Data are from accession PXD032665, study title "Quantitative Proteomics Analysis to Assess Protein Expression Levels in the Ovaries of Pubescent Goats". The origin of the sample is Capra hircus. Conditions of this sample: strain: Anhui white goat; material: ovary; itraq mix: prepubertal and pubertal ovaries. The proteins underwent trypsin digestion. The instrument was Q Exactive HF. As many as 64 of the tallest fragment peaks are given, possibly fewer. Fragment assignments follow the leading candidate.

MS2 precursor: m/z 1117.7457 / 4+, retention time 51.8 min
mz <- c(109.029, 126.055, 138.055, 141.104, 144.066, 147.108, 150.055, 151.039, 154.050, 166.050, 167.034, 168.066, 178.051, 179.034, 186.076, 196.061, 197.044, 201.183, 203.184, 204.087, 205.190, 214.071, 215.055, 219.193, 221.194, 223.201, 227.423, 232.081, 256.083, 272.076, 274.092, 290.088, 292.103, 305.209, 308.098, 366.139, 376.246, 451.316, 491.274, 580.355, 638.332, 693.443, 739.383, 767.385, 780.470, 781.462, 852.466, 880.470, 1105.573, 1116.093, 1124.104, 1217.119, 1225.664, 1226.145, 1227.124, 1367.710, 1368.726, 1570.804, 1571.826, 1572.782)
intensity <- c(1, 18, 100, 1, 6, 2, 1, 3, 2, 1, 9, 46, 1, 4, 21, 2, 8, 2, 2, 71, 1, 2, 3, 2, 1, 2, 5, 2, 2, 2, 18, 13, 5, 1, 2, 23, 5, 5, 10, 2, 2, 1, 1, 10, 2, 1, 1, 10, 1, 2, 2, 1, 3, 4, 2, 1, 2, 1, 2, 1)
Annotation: 138.055 is oxonium HexNAc fragment | 144.066 is oxonium HexNAc fragment | 168.066 is oxonium HexNAc-2H2O | 186.076 is oxonium HexNAc-H2O | 204.087 is oxonium HexNAc | 274.092 is oxonium NeuAc-H2O | 290.088 is oxonium NeuGc-H2O | 292.103 is oxonium NeuAc | 305.209 is tag ion | 308.098 is oxonium NeuGc | 366.139 is oxonium HexHexNAc | 376.246 is b1 | 451.316 is y1 | 491.274 is b2 | 580.355 is y2 | 638.332 is b3 | 693.443 is y3 | 739.383 is a4 | 767.385 is b4 | 780.470 is y4 | 852.466 is a5 | 880.470 is b5 | 1105.573 is b7 | 1124.104 is Y0^2+ | 1225.664 is Y1^2+
Match: (itraq8)-ADFELPQN(HexNAc4Hex5NeuAc1NeuGc1)FTSLEK(itraq8)
Probability: 90%
Modified residues: an iTRAQ 8-plex tag on the N-terminus, an N-glycan of composition HexNAc4Hex5NeuAc1NeuGc1 on N8 and an iTRAQ 8-plex tag on K14; Chemical formula: C172[13C]14H295N29[15N]2O93; Monoisotopic mass: 4466.9718 Da; Error: -4.0 ppm; Intensity explained: 79%; Backbone bonds with an ion: 10 of 13; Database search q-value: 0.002; Protein's organism: Capra hircus; Residues whose order the peaks leave open: P6-Q7, N8-T10